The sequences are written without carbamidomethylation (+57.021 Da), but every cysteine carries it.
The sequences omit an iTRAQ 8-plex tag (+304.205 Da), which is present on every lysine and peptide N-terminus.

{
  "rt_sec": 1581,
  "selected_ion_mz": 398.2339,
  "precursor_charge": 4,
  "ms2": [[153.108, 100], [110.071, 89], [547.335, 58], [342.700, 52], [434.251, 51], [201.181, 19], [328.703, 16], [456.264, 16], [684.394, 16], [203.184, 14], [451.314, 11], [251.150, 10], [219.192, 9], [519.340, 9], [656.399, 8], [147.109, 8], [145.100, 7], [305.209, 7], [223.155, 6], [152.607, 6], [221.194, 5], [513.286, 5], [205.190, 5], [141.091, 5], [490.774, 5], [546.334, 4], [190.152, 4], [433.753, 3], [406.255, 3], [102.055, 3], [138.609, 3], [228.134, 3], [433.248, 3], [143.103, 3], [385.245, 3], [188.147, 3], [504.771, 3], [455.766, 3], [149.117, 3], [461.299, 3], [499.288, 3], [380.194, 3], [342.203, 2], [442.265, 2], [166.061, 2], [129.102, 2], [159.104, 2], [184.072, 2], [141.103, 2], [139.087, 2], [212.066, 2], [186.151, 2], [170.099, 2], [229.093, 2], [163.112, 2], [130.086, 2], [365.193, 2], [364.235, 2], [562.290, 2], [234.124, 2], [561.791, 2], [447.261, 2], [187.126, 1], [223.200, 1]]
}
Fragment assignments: 451.314 y1, 434.251 b1, 547.335 b2, 684.394 b3, 342.700 b3++, 456.264 b5++, 513.286 b6++, 447.261 b5-H2O++, 504.771 b6-NH3++, 561.791 b7-NH3++, 406.255 a1, 519.340 a2, 656.399 a3, 223.155 LH-CO internal, 228.134 LN internal, 229.093 NN internal, 251.150 LH internal, 365.193 HLN internal, 102.055 imm(E), 110.071 imm(H), 305.209 tag ion, 562.290 b7-NH3++ M+1
Potential peptides:
  ELHLNNNK: 0.95
Precursor error: -5.1 ppm
Backbone bonds with an ion: 6 of 7
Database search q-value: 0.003
Order not shown by the fragments: L4-N5

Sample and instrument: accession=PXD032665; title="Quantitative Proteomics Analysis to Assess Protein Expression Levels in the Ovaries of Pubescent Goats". Source organism: Capra hircus. Recorded for this sample: strain: Anhui white goat; material: ovary; itraq mix: prepubertal and pubertal ovaries. Digested with trypsin. The instrument was Q Exactive HF.